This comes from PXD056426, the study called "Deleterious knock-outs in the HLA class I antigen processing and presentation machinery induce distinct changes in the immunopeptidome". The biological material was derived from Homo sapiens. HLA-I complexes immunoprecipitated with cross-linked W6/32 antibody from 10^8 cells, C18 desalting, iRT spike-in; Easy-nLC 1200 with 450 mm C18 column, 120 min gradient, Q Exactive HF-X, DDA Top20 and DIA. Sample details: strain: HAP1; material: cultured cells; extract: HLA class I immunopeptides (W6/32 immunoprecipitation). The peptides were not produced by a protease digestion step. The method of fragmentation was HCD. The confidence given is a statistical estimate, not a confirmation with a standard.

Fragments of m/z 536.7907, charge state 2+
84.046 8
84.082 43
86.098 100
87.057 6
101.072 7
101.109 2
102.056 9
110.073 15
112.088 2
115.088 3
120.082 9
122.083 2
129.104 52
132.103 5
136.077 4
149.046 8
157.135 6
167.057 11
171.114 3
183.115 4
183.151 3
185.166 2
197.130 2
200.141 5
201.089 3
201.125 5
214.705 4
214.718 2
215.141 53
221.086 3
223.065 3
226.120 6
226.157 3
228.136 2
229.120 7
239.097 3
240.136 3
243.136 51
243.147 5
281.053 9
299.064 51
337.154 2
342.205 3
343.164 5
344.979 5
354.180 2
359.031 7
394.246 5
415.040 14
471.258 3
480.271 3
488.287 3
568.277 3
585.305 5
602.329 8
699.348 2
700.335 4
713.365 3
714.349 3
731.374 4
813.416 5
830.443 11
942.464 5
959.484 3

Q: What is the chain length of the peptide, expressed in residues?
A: 9 residues.

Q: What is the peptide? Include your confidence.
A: IEVENKNNL (0.99)

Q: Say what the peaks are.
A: 84.05 imm. E-18; 84.08 imm. K-17; 86.10 imm. L/I; 87.06 imm. N; 101.11 imm. K; 102.06 imm. E; 132.10 y1; 215.14 a2; 228.14 y2-18; 229.12 y2-17; 243.14 b2; 243.15 internal NK; 342.21 b3; 343.16 y3-17; 471.26 internal VENK; 488.29 y4; 602.33 y5; 714.35 y6-17; 731.37 y6; 813.42 y7-17; 830.44 y7; 942.46 y8-17; 959.48 y8